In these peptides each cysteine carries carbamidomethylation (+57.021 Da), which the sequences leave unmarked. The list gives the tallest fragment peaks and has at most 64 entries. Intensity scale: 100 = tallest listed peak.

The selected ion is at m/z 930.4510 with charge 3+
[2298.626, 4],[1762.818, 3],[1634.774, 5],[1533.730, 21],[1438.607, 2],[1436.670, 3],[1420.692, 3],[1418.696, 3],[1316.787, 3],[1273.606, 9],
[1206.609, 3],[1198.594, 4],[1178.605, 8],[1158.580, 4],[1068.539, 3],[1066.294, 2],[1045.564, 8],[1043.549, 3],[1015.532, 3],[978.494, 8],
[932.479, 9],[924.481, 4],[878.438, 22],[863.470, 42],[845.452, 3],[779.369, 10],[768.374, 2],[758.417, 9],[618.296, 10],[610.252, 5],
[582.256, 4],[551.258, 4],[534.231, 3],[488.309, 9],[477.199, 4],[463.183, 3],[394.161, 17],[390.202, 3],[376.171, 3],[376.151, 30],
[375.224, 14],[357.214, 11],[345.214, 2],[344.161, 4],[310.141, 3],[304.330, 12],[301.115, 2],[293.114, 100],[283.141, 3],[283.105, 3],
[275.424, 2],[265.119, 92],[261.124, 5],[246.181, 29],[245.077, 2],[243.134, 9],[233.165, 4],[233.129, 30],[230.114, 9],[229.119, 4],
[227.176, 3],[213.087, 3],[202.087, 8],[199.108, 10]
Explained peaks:
246.181,y2
375.224,y3
488.309,y4
863.470,y7
978.494,y8
1206.609,y10
845.452,y14++
1068.539,y18++
1198.594,y20++
293.114,b2
394.161,b3
357.214,y3-H2O
376.151,b3-H2O
265.119,a2
199.108,int(TP)
213.087,int(DP)
229.119,int(LD)
233.129,int(PY-CO)
243.134,int(LE)
261.124,int(PY)
376.171,int(PMF)
390.202,int(FLE)
463.183,int(PYDS)
477.199,int(TPYD)
610.252,int(PYDSF)
618.296,int(PMFLE)
Match: YETPYDSFPVRLDLDDPMFLEVK
Certainty: 0.90
Modifications: none | Molecular formula: C129H189N27O40S | Monoisotopic mass: 2788.3306 Da | Precursor error: +0.2 ppm | Share of listed intensity explained: 68% | Backbone bonds with an ion: 10 of 22 | Order not fixed by the main ion series: Y1-E2, P4-Y5, D6-P9, V10-D13, L14-D15, P17-F19, V22-K23

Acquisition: Protease used: trypsin. Spectra from Q Exactive.